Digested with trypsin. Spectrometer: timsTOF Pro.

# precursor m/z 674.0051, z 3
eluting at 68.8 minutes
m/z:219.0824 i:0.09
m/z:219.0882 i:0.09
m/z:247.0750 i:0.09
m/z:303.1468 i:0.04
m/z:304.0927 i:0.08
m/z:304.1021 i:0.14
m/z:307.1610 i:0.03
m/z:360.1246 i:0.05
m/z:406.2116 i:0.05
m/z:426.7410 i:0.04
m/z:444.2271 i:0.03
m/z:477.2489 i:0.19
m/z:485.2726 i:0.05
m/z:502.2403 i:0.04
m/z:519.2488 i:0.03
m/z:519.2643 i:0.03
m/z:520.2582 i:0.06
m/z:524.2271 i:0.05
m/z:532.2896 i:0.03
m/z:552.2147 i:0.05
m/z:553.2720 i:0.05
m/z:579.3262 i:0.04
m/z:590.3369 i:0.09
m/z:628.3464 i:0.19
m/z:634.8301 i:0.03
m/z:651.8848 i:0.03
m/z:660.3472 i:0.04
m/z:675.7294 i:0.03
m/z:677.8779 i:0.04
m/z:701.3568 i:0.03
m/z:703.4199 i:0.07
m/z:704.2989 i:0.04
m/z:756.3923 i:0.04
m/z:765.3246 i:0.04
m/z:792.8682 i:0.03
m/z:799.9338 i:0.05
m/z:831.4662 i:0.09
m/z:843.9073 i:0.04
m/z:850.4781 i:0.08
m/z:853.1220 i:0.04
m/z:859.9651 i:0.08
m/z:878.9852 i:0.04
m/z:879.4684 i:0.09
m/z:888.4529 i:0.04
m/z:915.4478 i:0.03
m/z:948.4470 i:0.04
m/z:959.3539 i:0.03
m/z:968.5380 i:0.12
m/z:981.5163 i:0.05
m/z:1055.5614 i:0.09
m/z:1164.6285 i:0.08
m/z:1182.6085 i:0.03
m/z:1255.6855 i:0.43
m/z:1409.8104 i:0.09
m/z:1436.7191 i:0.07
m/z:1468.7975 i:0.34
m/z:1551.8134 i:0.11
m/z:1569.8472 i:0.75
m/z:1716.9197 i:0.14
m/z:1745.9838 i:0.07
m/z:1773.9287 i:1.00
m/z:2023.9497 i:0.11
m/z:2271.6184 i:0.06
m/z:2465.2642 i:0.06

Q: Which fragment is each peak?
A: 406.2116 = y3, 477.2489 = y4, 590.3369 = y5, 703.4199 = y6, 831.4662 = y7, 968.5380 = y8, 1055.5614 = y9, 1255.6855 = y11, 628.3464 = y11^2, 677.8779 = y12^2, 1468.7975 = y13, 1569.8472 = y14, 1716.9197 = y15, 1773.9287 = y16, 247.0750 = b2, 304.0927 = b3, 552.2147 = b5, 765.3246 = b7, 1551.8134 = y14-H2O, 219.0824 = a2, 444.2271 = int. IAMQ

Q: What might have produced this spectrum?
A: DMGFTNVSLSHQIIAMQK
Estimated confidence: high, 99%

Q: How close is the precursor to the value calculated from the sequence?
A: That is an error of +0.8 ppm, since the calculated m/z is 674.0045.